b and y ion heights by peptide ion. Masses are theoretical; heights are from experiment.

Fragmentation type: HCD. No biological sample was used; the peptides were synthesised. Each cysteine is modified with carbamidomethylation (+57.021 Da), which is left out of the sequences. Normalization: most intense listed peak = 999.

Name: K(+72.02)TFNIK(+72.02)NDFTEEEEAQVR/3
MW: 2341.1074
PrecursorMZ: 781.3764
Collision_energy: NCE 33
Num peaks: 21
175.119 353 y1
274.187 196 y2
282.145 41 b4++
302.171 197 b2
402.246 216 y3
449.239 119 b3
473.283 579 y4
553.280 107 b8++
563.282 348 b4
602.326 504 y5
676.366 814 b5
731.368 738 y6
860.411 867 y7
876.483 246 b6
890.423 79 y14++
989.453 728 y8
1090.501 999 y9
1105.552 254 b8
1237.570 231 y10
1352.596 101 y11
1466.639 154 y12

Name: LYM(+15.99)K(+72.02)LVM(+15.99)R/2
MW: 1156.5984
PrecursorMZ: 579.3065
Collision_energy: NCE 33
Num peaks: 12
175.119 999 y1
277.155 427 b2
322.154 311 y2
421.223 480 y3
424.190 188 b3
441.233 368 y6++
522.764 281 y7++
534.307 622 y4
624.306 116 b4
734.423 846 y5
881.458 752 y6
1044.522 130 y7

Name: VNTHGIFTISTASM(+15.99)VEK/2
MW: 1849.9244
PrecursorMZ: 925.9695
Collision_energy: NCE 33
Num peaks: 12
147.113 511 y1
214.119 254 b2
276.155 479 y2
452.225 710 b4
509.247 999 b5
609.291 281 y5
622.331 886 b6
769.399 623 b7
868.408 822 y8
1082.540 343 y10
1229.608 618 y11
1399.714 567 y13

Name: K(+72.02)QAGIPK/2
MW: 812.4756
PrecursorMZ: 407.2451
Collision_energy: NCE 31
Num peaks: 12
147.113 564 y1
244.166 999 y2
285.666 4 b5++
307.187 4 y6++
329.182 259 b2
357.250 11 y3
400.219 121 b3
414.271 55 y4
457.241 155 b4
485.308 350 y5
570.325 144 b5
613.367 101 y6

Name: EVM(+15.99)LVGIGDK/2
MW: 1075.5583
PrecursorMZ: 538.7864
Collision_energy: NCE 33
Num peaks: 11
147.113 262 y1
229.118 84 b2
262.140 93 y2
319.161 412 y3
376.154 89 b3
424.731 57 y8++
432.245 92 y4
489.267 999 y5
588.335 546 y6
701.419 454 y7
848.455 226 y8

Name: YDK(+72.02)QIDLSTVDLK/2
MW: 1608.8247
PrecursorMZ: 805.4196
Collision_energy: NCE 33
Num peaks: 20
147.113 244 y1
260.197 520 y2
279.098 136 b2
375.224 466 y3
474.292 195 y4
479.214 979 b3
566.316 10 y10++
575.340 245 y5
607.272 210 b4
662.372 485 y6
666.374 50 y11++
720.356 68 b5
775.456 412 y7
835.383 46 b6
890.483 999 y8
948.467 30 b7
1003.567 938 y9
1131.626 363 y10
1331.742 87 y11
1446.769 44 y12